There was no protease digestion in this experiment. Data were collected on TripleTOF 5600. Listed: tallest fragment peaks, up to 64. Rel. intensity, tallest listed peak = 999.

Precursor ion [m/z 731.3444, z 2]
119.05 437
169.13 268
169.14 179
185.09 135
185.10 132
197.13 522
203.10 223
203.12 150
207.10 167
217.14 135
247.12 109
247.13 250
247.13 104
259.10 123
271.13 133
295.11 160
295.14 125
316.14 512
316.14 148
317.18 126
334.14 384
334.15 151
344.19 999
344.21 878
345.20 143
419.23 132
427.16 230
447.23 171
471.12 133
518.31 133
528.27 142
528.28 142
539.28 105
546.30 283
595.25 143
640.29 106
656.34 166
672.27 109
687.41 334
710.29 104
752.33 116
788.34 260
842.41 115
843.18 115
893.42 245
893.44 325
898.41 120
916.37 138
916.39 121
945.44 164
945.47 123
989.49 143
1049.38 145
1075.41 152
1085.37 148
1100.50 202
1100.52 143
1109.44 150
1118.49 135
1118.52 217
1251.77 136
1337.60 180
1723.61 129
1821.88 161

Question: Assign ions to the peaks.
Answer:
185.09 → b2-H2O
203.10 → b2
247.13 → y2
316.14 → b3-H2O
334.14 → b3
447.23 → b4
528.28 → b5-H2O
546.30 → b5
656.34 → b6-H2O
788.34 → y6
842.41 → b7-H2O
898.41 → y7-H2O
916.39 → y7
989.49 → b8
1100.50 → b9-H2O
1118.52 → b9

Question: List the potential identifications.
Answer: TTMIVQWEEPVE
Assignment confidence: confident, 99%

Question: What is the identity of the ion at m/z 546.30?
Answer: At m/z 546.30 the ion is b5, which denotes the first 5 residues (TTMIV), charge 1+.